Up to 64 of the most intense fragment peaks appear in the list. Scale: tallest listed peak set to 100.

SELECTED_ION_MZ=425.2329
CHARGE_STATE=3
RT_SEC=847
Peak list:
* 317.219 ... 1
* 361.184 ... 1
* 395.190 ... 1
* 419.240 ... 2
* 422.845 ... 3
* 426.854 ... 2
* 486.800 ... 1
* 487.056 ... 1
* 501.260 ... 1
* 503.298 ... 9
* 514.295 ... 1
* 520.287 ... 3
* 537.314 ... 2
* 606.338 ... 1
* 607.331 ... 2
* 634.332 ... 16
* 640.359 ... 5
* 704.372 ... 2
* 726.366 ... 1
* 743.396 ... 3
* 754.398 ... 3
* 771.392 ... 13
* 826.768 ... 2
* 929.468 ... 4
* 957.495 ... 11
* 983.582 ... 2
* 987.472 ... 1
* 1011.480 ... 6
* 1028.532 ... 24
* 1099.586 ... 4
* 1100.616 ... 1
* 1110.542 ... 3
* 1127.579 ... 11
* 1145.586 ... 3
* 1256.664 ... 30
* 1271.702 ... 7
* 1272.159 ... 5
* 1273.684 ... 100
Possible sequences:
1) RVYTNHWAVK	very high
Modifications: none; Monoisotopic mass: 1272.6727 Da; Precursor error: +3.2 ppm; Intensity explained: 62%; Backbone bonds with an ion: 6 of 9; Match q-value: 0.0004; Protein match: Proprotein convertase subtilisin/kexin type 5 (PCSK5, Q92824); Protein positions: 33-42; Taxon: Homo sapiens
Peak assignments:
ion	m/z
y3	317.219
y4	503.298
y5	640.359
y6	754.398
b3	419.240
b4	520.287
b5	634.332
b6	771.392
b9	1127.579
b8-17	1011.480
b9-17	1110.542
a5	606.338
a6	743.396
a9	1099.586
prec	1273.684
int(HWA)	395.190

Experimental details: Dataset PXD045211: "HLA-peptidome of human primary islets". This one is from Homo sapiens. Islets lysed by bead beating in IGEPAL buffer; HLA-I complexes immunoprecipitated with W6/32 beads, peptides acid-eluted, 5 kDa filtered, C18 cleaned; nanoElute Aurora C18 60 min gradient on timsTOF SCP, DDA-PASEF. Sample conditions: material: pancreatic islets; clinical group: non-diabetic donor; treatment: none (untreated); extract: HLA class I-bound peptides (W6/32 immunoprecipitation). No protease digestion was performed before the peptides were measured. Acquisition instrument: timsTOF SCP.